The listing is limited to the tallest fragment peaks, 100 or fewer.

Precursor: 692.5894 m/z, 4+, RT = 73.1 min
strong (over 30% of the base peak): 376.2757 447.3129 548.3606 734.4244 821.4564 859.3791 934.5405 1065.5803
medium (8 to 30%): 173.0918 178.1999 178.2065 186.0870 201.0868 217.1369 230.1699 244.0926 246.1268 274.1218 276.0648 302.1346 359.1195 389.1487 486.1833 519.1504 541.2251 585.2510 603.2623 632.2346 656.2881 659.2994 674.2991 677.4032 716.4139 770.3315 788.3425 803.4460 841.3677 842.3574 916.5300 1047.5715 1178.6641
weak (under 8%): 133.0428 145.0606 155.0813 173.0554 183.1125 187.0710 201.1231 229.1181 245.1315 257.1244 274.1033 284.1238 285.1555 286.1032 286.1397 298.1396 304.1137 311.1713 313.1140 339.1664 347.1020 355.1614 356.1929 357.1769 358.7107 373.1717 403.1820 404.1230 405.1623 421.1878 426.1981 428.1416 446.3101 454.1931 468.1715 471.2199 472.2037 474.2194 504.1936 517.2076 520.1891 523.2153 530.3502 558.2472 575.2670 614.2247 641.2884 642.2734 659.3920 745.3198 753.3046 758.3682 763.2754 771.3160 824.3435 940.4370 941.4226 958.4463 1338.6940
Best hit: AETSDVANAVLDGADC(+57.02)IMLSGETAK(+229.16) 99%
PTMs: carbamidomethylation on C16 and a TMT 6/10/11-plex tag on K25; Calculated mass: 2766.3255 Da; Error: +1.1 ppm; Explained intensity: 83%; Bond coverage: 18 of 24; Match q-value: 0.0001; Species: Mus musculus; Neutral mass: 2766.328 Da
Fragment matches:
- 133.0428: immonium C(cam)
- 145.0606: internal SG
- 173.0554: internal DG
- 173.0918: a2
- 183.1125: internal LS-H2O
- 186.0870: internal AN
- 187.0710: internal AD
- 201.0868: b2
- 201.1231: internal LS
- 217.1369: internal IM-CO
- 229.1181: internal LD
- 230.1699: cleaved tag
- 244.0926: internal DGA
- 245.1315: internal IM
- 246.1268: internal C(+57.02)I-CO
- 257.1244: internal ANA
- 274.1033: internal SGE
- 274.1218: internal C(+57.02)I
- 276.0648: internal DC(+57.02)
- 284.1238: b3-H2O
- 285.1555: internal VAN
- 286.1032: internal TSD-H2O
- 286.1397: internal DVA
- 302.1346: b3
- 304.1137: internal TSD
- 347.1020: internal ADC(+57.02)
- 356.1929: internal VANA
- 357.1769: internal LDGA
- 358.7107: y5-H2O^2
- 359.1195: internal DGAD
- 373.1717: internal SDVA
- 376.2757: y1
- 389.1487: internal DC(+57.02)I
- 403.1820: internal TSDV
- 404.1230: internal GADC(+57.02)
- 405.1623: internal C(+57.02)IM
- 447.3129: y2
- 486.1833: b5-H2O
- 504.1936: b5
- 520.1891: internal DC(+57.02)IM
- 530.3502: y3-H2O
- 548.3606: y3
- 575.2670: a6
- 585.2510: b6-H2O
- 603.2623: b6
- 656.2881: b7-H2O
- 659.3920: y4-H2O
- 674.2991: b7
- 677.4032: y4
- 716.4139: y5-H2O
- 734.4244: y5
- 770.3315: b8-H2O
- 771.3160: b8-NH3
- 788.3425: b8
- 803.4460: y6-H2O
- 821.4564: y6
- 841.3677: b9-H2O
- 842.3574: b9-NH3
- 859.3791: b9
- 916.5300: y7-H2O
- 934.5405: y7
- 940.4370: b10-H2O
- 941.4226: b10-NH3
- 958.4463: b10
- 1047.5715: y8-H2O
- 1065.5803: y8
- 1178.6641: y9
- 1338.6940: y10

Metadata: The sample under study is from Mus musculus. Peptides were generated by digestion with trypsin. Fragmentation was carried out by HCD, with Orbitrap Fusion Lumos as the instrument.